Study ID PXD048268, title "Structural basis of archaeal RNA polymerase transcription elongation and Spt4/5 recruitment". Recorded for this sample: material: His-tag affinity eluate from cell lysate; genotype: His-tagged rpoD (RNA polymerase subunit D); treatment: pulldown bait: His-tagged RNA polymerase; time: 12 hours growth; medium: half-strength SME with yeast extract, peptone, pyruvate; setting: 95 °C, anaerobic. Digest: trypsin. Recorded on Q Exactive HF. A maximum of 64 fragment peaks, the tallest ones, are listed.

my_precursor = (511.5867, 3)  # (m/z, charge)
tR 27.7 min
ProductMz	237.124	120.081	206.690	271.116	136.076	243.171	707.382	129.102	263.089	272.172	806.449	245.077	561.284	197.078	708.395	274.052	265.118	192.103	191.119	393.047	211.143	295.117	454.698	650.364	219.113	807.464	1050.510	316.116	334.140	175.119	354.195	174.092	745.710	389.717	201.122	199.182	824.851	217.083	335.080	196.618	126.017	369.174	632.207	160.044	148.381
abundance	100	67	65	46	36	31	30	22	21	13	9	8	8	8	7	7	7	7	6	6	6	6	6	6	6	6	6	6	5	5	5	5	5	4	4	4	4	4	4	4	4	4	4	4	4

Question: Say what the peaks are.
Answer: {"120.08": "immonium F", "136.08": "immonium Y", "175.12": "y1", "191.12": "internal-FA-CO", "217.08": "internal-DE-CO", "219.11": "internal-FA", "237.12": "a2", "245.08": "internal-DE", "265.12": "b2", "272.17": "y2", "316.12": "internal-ADE", "334.14": "internal-FAD", "354.20": "y6(2+)", "561.28": "y10(2+)", "650.36": "y5", "707.38": "y6", "806.45": "y7"}

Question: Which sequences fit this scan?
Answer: {"TYFADEVGSYKPR": "99%"}

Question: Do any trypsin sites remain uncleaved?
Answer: No, none.